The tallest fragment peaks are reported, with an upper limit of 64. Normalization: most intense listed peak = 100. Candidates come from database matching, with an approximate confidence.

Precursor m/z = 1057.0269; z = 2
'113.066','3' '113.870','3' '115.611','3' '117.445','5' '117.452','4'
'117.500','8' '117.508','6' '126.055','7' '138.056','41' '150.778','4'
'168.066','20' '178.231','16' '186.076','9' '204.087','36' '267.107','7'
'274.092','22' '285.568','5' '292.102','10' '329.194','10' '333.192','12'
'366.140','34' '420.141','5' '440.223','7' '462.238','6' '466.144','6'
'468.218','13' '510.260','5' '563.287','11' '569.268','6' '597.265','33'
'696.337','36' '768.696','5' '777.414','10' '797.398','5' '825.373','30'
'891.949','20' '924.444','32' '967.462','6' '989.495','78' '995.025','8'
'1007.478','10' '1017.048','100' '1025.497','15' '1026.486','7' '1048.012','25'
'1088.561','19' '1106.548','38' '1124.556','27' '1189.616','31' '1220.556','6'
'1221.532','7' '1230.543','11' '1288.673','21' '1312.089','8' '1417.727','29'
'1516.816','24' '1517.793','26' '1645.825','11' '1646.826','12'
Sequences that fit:
1) SSGVHEVEVTVPDTITEWK (prob. 99%)
Calculated mass: 2112.0375 Da
Explained intensity: 55%
Bonds covered: 12 of 18
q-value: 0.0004
Protein match: Alpha-2-macroglobulin (A2M, Q7SIH1)
Location: 750-768
Organism: Bos taurus
Observed mass: 2112.039 Da
Specificity: one end was not made by the enzyme
Residues whose order the peaks leave open: S1-V4, P12-D13, T14-I15, W18-K19
What each peak is:
989.495 → y(8)
1106.548 → b(11)-H2O
696.337 → b(7)
597.265 → b(6)
924.444 → b(9)
1189.616 → y(10)
825.373 → b(8)
1417.727 → y(12)
1124.556 → b(11)
1048.012 → prec-H2O 2+
1516.816 → y(13)
1288.673 → y(11)
891.949 → y(15) 2+
1088.561 → y(9)
1025.497 → b(10)
468.218 → b(5)
1646.826 → y(14) 13C
333.192 → y(2)
1645.825 → y(14)
563.287 → y(4)
1007.478 → b(10)-H2O
777.414 → y(6)
267.107 → int. HE
440.223 → a(5)
569.268 → a(6)
462.238 → y(3)

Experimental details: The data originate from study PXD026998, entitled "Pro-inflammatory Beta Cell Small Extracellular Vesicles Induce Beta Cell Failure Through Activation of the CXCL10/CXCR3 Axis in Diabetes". The material is from Mus musculus. Experimental condition: strain: MIN6; material: small extracellular vesicles from beta cells. The digest was prepared with trypsin. Mass spectrometer: Orbitrap Fusion Lumos. Fragmentation method: HCD.